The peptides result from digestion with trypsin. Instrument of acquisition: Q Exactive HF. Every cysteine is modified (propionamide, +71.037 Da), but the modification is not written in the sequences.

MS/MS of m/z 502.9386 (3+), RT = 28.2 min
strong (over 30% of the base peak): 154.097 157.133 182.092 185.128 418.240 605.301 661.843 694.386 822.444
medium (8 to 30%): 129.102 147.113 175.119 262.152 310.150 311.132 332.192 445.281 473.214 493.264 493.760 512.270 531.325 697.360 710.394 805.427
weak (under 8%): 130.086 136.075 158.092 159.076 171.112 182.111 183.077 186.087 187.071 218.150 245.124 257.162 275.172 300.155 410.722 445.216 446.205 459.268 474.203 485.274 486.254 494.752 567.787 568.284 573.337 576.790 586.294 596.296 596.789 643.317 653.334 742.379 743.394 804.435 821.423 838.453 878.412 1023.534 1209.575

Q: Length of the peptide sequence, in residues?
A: A total of 15 residues.

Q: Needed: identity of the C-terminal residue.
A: Lysine, i.e. K.

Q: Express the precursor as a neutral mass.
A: That works out to 1505.794 Da: (m/z − 1.00728) × 3.

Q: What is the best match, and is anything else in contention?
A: LAIGEGQQHQLGGAK (confidence 0.99)

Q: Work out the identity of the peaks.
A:
605.301 → y_12^2
157.133 → a_2
661.843 → y_13^2
185.128 → b_2
512.270 → y_10^2
332.192 → y_4
697.360 → y_14^2
710.394 → y_7
147.113 → y_1
129.102 → y_1-H2O
445.281 → y_5
838.453 → y_8
576.790 → y_11^2
573.337 → y_6
596.789 → y_12-NH3^2
158.092 → internal GQ-CO
275.172 → y_3
130.086 → y_1-NH3
821.423 → y_8-NH3
1023.534 → y_10
187.071 → internal GE
596.296 → y_12-H2O^2
568.284 → y_11-H2O^2 isotope
171.112 → internal IG
653.334 → y_13-NH3^2
567.787 → y_11-H2O^2
218.150 → y_2
186.087 → internal GQ
159.076 → internal GE-CO
257.162 → y_3-H2O
300.155 → internal IGE

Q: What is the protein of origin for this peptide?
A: Fibrinogen gamma-B chain (FGG, P12799), residues 417 to 431.

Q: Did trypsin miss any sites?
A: Missed sites: 0.

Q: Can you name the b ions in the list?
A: b2.